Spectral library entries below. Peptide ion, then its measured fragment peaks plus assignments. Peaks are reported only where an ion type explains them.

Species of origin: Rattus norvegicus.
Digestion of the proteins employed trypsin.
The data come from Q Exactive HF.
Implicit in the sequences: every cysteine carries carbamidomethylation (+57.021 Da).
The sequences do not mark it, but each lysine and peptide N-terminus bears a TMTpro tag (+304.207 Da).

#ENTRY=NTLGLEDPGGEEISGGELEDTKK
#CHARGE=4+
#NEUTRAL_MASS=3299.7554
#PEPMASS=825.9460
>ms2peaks
143.118 (4) [int LG-CO]
155.081 (5) [int PG]
171.113 (2) [int LG]
187.071 (3) [int GE]
212.103 (6) [int PGG]
213.087 (2) [int DP]
215.139 (2) [int TL]
243.134 (2) [int LE]
244.093 (3) [int GGE]
245.077 (2) [int ED]
259.092 (3) [int EE]
270.108 (2) [int DPG]
305.214 (4) [cleaved tag]
316.114 (3) [int GEE]
327.130 (2) [int DPGG]
331.125 (2) [int SGGE]
341.146 (16) [int PGGE]
358.159 (2) [int LED]
373.135 (2) [int GGEE]
415.182 (2) [int GLED]
419.257 (6) [b1]
451.320 (11) [y1]
470.188 (19) [int PGGEE]
520.305 (12) [b2]
583.272 (4) [int PGGEEI]
605.395 (3) [a3]
633.389 (23) [b3]
690.411 (39) [b4]
775.499 (5) [a5]
803.494 (23) [b5]
883.622 (4) [y2]
904.543 (2) [a6]
932.537 (29) [b6]
984.670 (16) [y3]
1029.549 (8) [b7-H2O]
1047.564 (100) [b7]
1099.697 (13) [y4]
1144.616 (2) [b8]
1183.627 (4) [b9-H2O]
1201.639 (4) [b9]
1210.726 (2) [y5-H2O]
1228.740 (19) [y5]
1258.660 (6) [b10]
1341.824 (19) [y6]
1387.702 (5) [b11]
1470.865 (6) [y7]
1498.732 (2) [b12-H2O]
1527.888 (17) [y8]
1566.906 (2) [y9-H2O]
1584.908 (48) [y9]
1653.930 (7) [y10-H2O]
1671.940 (98) [y10]
1767.011 (2) [y11-H2O]
1785.025 (29) [y11]
1896.057 (4) [y12-H2O]
1914.068 (19) [y12]
2025.096 (2) [y13-H2O]
2043.113 (5) [y13]
2139.144 (2) [y15-H2O]
2157.154 (9) [y15]
2236.194 (7) [y16-H2O]
2254.206 (41) [y16]
Assignment confidence: very high

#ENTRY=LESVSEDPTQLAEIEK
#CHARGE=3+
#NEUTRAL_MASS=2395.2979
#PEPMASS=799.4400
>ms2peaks
157.133 (1) [int LA-CO]
171.113 (4) [int PT-CO]
181.097 (7) [int PT-H2O]
185.128 (2) [int LA]
199.108 (5) [int PT]
201.087 (2) [int AE]
214.155 (2) [int QL-CO]
217.082 (2) [int ES]
230.113 (1) [int TQ]
242.150 (2) [int QL]
296.125 (4) [int DPT-H2O]
305.214 (4) [cleaved tag]
309.156 (8) [int PTQ-H2O]
313.187 (1) [int QLA]
314.098 (1) [int SED-H2O]
314.135 (2) [int DPT]
314.171 (2) [int LAE]
327.166 (16) [int PTQ]
332.109 (6) [int SED]
390.304 (1) [a1]
418.298 (6) [b1]
440.251 (2) [int PTQL]
442.193 (3) [int DPTQ]
451.320 (25) [y1]
547.341 (7) [b2]
562.352 (6) [y2-H2O]
580.362 (41) [y2]
616.362 (3) [b3-H2O]
634.373 (13) [b3]
640.331 (2) [int PTQLAE]
693.446 (25) [y3]
705.447 (4) [a4]
715.431 (6) [b4-H2O]
733.442 (28) [b4]
802.463 (6) [b5-H2O]
804.478 (5) [y4-H2O]
820.474 (13) [b5]
822.489 (22) [y4]
875.516 (1) [y5-H2O]
893.526 (26) [y5]
921.521 (2) [a6]
931.506 (7) [b6-H2O]
949.516 (20) [b6]
1006.610 (8) [y6]
1046.533 (8) [b7-H2O]
1064.543 (100) [b7]
1134.671 (1) [y7]
1161.597 (5) [b8]
1234.646 (1) [a9]
1244.633 (10) [b9-H2O]
1262.645 (8) [b9]
1372.691 (6) [b10-H2O]
1390.703 (6) [b10]
1485.772 (3) [b11-H2O]
1503.786 (13) [b11]
Assignment confidence: very high

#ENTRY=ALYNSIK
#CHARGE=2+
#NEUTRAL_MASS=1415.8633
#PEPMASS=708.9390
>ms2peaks
136.076 (1) [imm(Y)]
305.214 (10) [cleaved tag]
348.256 (7) [a1]
376.251 (28) [b1]
451.319 (26) [y1]
461.340 (3) [a2]
489.335 (21) [b2]
564.403 (8) [y2]
624.403 (4) [a3]
651.435 (14) [y3]
652.398 (15) [b3]
699.932 (2) [precursor-H2O 2+]
738.446 (2) [a4]
748.450 (2) [y4-NH3]
765.479 (16) [y4]
766.440 (18) [b4]
825.479 (3) [a5]
835.461 (5) [b5-H2O]
853.472 (21) [b5]
911.514 (1) [y5-NH3]
928.541 (16) [y5]
938.563 (4) [a6]
948.545 (5) [b6-H2O]
949.535 (1) [b6-NH3]
966.556 (13) [b6]
1041.625 (12) [y6]
1416.869 (100) [precursor]
Assignment confidence: very high